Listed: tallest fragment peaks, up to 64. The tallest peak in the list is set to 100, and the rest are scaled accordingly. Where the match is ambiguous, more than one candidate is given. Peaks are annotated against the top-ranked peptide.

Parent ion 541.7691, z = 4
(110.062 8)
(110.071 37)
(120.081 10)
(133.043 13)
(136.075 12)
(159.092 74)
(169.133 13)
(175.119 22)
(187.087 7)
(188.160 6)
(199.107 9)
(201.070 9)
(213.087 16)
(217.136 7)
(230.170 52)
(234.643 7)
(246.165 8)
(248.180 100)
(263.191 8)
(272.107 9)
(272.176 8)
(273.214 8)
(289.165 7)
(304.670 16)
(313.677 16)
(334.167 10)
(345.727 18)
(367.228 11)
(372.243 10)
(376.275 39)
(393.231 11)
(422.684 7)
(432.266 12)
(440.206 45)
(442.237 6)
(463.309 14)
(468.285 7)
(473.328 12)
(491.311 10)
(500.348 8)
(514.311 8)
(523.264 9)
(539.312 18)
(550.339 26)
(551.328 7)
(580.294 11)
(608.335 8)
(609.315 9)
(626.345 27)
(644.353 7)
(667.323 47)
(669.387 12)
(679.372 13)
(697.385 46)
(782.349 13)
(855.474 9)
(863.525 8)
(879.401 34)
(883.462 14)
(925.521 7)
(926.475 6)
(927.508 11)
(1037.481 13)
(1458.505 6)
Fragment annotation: 175.119 (y1) | 289.165 (y2) | 523.264 (y4) | 580.294 (y5) | 667.323 (y6) | 334.167 (y6++) | 782.349 (y7) | 879.401 (y8) | 440.206 (y8++) | 1037.481 (y10) | 367.228 (b1) | 468.285 (b2) | 234.643 (b2++) | 539.312 (b3) | 626.345 (b4) | 313.677 (b4++) | 697.385 (b5) | 883.462 (b6) | 442.237 (b6++) | 608.335 (b4-H2O) | 304.670 (b4-H2O++) | 679.372 (b5-H2O) | 669.387 (a5) | 213.087 (internal PN(deam)) | 110.071 (H immonium) | 159.092 (W immonium) | 230.170 (tag ion)
Candidates, best first:
1) (tmt)-HTASAWLMSAPN(deam)SGPHNR, very high
Modified residues: a TMT 6/10/11-plex tag on the N-terminus and deamidation on N12
Theoretical neutral mass: 2163.0483 Da
Mass error: -0.4 ppm
Backbone bonds with an ion: 14 of 17
From protein: N-acetylmuramoyl-L-alanine amidase (PGLYRP2, Q96PD5)
Protein's organism: Homo sapiens
Neutral mass: 2163.047 Da

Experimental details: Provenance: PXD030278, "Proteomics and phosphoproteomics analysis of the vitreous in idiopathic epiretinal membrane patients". Sample source (organism): Homo sapiens. The sample: material: vitreous humor. Peptides were produced with trypsin as the protease. Mass spectrometer Orbitrap Exploris 480, fragmentation HCD.